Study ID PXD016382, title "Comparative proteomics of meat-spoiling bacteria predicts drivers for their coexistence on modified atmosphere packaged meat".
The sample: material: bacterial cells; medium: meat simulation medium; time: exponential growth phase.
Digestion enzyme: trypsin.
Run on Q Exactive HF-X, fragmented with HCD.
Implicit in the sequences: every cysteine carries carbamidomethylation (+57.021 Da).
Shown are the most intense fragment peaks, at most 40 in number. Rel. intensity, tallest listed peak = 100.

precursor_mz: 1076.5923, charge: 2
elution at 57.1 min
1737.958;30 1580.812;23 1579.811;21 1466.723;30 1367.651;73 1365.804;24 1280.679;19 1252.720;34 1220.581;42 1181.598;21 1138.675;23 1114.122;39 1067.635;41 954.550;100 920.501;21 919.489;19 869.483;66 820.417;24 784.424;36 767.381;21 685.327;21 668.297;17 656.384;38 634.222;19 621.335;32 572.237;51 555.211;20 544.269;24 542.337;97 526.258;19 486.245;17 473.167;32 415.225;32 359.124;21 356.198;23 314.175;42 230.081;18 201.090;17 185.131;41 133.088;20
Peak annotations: y5 542.34, y6 656.38, y9 954.55, y10 1067.64, y11 1138.68, y12 1252.72, y13 1365.80, y17 1737.96, y17++ 869.48, b2 185.13, b3 314.18, b4 415.23, b12-NH3 1181.60, int AE 201.09, int LQN 356.20, int PSGML 486.25
Sequences that fit:
  IAETPSGMLNAIGLQNPGLQK: 99%
Elemental formula: C93H158N26O30S; Share of listed intensity explained: 49%; Protein match: Dihydroorotate dehydrogenase (pyrD, A0A1D2LED0); Position in protein: 60-80; Measured neutral mass: 2151.170 Da; Order taken from the database: I1-A2, P5-M8, G13-Q15, P17-K21
Another precursor seems to contribute: NDENVLVFGEDVGNNGGVFR (2+, m/z 1076.02): b2 230.08, b3 359.12, b4 473.17, b5 572.24, b6 685.33, y8 820.42, y9 919.49, y12 1220.58, y13 1367.65, y14 1466.72, y15 1579.81